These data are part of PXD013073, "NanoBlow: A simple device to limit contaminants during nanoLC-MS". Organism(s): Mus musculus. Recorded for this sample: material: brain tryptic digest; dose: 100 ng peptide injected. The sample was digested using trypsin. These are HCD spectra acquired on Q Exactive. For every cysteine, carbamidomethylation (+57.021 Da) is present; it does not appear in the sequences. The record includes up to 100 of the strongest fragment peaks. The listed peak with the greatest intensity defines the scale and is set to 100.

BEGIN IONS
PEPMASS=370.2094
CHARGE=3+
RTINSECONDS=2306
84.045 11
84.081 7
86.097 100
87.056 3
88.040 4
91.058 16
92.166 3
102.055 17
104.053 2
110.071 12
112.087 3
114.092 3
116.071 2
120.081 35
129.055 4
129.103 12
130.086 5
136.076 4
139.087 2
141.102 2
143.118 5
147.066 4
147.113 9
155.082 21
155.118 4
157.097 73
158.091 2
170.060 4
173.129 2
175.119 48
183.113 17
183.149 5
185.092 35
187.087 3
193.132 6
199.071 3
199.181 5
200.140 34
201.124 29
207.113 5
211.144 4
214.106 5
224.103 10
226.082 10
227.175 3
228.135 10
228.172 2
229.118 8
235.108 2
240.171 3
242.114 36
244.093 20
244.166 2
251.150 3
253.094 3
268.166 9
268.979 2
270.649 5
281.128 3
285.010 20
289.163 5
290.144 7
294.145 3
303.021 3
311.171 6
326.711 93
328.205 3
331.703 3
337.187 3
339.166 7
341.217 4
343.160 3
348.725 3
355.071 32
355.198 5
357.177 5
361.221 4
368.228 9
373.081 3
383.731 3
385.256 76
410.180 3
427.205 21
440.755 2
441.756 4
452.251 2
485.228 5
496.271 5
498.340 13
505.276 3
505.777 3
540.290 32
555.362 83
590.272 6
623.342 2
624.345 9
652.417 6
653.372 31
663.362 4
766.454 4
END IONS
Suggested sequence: VENILLHDR
Match probability: 0.99
Modified residues: none | Calculated monoisotopic mass: 1107.6037 Da | Intensity explained: 31% | Backbone bonds with an ion: 8 of 8 | Source protein: AP2-associated protein kinase 1 (Aak1, Q3UHJ0) | Location: 179-187 | Protein's organism: Mus musculus | Neutral mass: 1107.606 Da | Order not fixed by the main ion series: none
Peak labels: 84.045 = imm E-H2O; 86.097 = imm L/I; 87.056 = imm N; 88.040 = imm D; 102.055 = imm E; 110.071 = imm H; 112.087 = imm R-NH3; 158.091 = y1-NH3; 175.119 = y1; 201.124 = a2; 214.106 = y3 2+; 229.118 = b2; 270.649 = y4 2+; 290.144 = y2; 337.187 = y8 3+; 339.166 = internal ENI-H2O; 341.217 = internal NIL; 343.160 = b3; 357.177 = internal ENI; 383.731 = y6 2+; 410.180 = y3-NH3; 427.205 = y3; 440.755 = y7 2+; 496.271 = y8-H2O 2+; 505.276 = y8 2+; 540.290 = y4; 653.372 = y5; 766.454 = y6
Probably co-isolated: SPGLPIR, 2+, precursor 370.23. Ions: 185.092 = b2; 242.114 = b3; 355.198 = b4; 385.256 = y3; 452.251 = b5; 498.340 = y4; 555.362 = y5; 652.417 = y6